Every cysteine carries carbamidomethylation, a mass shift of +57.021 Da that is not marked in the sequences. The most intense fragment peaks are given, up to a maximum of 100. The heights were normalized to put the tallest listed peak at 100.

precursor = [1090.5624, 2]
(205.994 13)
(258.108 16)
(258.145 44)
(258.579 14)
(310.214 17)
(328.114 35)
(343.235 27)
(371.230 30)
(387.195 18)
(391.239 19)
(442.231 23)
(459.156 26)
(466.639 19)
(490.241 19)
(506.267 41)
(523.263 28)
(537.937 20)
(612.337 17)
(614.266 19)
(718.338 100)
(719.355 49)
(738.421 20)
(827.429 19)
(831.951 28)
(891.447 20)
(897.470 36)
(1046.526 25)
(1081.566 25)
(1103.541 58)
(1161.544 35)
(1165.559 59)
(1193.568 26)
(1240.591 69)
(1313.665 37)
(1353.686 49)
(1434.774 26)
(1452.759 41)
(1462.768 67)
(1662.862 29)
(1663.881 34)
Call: LTGDMPLVLHGGTGIPDDMIK, near certain, 99%
Modifications: none
Calculated mass: 2179.1017 Da
Error: +3.9 ppm
Bond coverage: 10 of 20
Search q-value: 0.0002
Observed mass: 2179.110 Da
Residues whose order the peaks leave open: L1-D4, P6-L7, G12-I15, P16-D17, M19-K21
Explained peaks: y3+ (391.239); y4+ (506.267); y6+ (718.338); y10+ (1046.526); y11+ (1103.541); y12+ (1240.591); y13+ (1353.686); y14+ (1452.759); y16+ (1662.862); y16++ (831.951); y17++ (897.470); b4+ (387.195); b8+ (827.429); b15+ (1462.768); a15+ (1434.774); parent-H2O++ (1081.566); internal-PLV (310.214); internal-PDD (328.114); internal-PDDM (459.156)

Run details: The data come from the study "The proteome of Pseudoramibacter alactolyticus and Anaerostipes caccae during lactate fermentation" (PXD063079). The study covers Anaerostipes caccae and Pseudoramibacter alactolyticus. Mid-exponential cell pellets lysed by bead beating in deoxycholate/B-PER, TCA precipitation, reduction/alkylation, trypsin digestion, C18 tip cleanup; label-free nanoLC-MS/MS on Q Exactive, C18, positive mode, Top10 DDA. Peptides were produced with trypsin as the protease. Instrument = Q Exactive; fragmentation = HCD.